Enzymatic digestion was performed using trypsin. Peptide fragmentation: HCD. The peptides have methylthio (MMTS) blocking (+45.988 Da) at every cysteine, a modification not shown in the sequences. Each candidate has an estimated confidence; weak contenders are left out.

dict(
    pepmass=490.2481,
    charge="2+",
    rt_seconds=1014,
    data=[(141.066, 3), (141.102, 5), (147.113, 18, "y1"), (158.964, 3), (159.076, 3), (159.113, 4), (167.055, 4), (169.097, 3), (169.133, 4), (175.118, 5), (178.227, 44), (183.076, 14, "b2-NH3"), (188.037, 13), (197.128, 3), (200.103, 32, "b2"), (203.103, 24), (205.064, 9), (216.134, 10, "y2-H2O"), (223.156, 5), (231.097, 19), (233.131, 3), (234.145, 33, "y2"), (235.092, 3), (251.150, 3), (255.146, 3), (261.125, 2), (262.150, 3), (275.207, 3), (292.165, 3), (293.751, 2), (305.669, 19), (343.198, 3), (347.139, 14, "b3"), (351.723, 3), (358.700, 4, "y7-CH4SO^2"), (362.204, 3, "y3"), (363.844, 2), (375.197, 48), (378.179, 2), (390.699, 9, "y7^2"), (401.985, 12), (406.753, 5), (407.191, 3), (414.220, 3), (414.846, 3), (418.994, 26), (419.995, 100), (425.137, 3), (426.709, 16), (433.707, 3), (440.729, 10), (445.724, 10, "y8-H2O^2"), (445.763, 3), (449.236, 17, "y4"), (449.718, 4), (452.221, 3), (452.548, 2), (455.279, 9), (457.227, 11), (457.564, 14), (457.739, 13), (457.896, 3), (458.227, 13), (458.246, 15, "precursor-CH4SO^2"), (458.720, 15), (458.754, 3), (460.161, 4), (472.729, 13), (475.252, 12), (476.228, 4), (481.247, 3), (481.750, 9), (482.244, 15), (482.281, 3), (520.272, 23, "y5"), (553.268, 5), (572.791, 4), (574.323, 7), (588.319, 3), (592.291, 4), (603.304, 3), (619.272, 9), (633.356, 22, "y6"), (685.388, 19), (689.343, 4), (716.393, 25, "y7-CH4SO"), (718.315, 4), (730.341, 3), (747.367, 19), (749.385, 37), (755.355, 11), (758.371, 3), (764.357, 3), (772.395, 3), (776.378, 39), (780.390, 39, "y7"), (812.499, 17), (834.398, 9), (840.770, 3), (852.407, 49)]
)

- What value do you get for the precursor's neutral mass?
  It comes to 978.482 Da, via (m/z − 1.00728) × 2.

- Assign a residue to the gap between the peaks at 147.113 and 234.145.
  They sit 87.032 apart, and that matches serine (S) (residue mass 87.032).

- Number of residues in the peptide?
  Its length is 9 residues.

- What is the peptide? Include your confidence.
  AQM[+15.9949]LASQSK - confident

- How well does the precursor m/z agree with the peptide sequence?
  The m/z should be 490.2475 in theory, so the error is +1.2 ppm.

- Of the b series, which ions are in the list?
  b2 and b3.

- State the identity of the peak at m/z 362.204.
  m/z 362.204 is labelled y3, which refers to the last 3 residues (QSK), charge 1+.

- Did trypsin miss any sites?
  No site was missed.